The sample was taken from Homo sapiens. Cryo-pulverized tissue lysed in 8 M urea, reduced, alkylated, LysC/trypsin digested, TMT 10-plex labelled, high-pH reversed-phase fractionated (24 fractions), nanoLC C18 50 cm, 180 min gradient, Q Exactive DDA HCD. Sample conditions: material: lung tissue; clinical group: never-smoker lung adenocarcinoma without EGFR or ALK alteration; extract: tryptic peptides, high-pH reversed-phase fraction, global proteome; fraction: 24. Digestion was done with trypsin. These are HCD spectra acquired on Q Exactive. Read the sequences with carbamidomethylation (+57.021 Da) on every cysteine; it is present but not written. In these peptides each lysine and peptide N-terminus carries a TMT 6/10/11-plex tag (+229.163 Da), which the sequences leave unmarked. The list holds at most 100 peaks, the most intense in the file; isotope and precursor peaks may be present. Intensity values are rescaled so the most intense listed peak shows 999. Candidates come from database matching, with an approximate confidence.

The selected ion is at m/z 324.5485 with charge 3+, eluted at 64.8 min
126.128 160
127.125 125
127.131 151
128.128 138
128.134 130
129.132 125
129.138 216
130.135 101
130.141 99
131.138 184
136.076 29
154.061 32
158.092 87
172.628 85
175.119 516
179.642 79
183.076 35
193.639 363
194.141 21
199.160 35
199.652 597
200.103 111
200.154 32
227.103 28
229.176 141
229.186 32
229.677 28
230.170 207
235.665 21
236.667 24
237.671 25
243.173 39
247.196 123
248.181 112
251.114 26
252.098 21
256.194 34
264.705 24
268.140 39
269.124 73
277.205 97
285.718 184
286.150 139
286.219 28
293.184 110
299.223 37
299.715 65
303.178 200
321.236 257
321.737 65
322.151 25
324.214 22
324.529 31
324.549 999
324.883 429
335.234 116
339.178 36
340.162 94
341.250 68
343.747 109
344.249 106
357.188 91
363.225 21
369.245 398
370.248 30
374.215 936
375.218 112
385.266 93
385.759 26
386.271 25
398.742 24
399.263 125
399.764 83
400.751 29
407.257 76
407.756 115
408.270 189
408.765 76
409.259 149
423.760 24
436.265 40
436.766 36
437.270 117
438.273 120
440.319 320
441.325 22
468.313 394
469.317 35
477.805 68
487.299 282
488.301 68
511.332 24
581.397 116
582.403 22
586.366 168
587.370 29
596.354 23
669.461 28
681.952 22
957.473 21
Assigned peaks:
175.12  y1
303.18  y3
374.22  y4
487.30  y5
586.37  y6
193.64  b1^2+
243.17  b2^2+
299.72  b3^2+
669.46  b4
335.23  b4^2+
399.26  b6^2+
158.09  y1-NH3
286.15  y3-NH3
357.19  y4-NH3
468.31  b2-NH3
581.40  b3-NH3
324.55  p^3+
200.10  AGA internal
230.17  intact tag
126.13  reporter ion
127.13  reporter ion
127.13  reporter ion
128.13  reporter ion
128.13  reporter ion
129.13  reporter ion
129.14  reporter ion
130.14  reporter ion
130.14  reporter ion
131.14  reporter ion
194.14  b1^2+ M+1
324.88  p^3+ M+1
375.22  y4 M+1
399.76  b6^2+ M+1
469.32  b2-NH3 M+1
488.30  y5 M+1
582.40  b3-NH3 M+1
587.37  y6 M+1
Best hit: RVIAGAR [fairly confident, 95%]
Mods: only the fixed ones | Theoretical neutral mass: 970.6239 Da | Mass error: -0.2 ppm | Measured neutral mass: 970.624 Da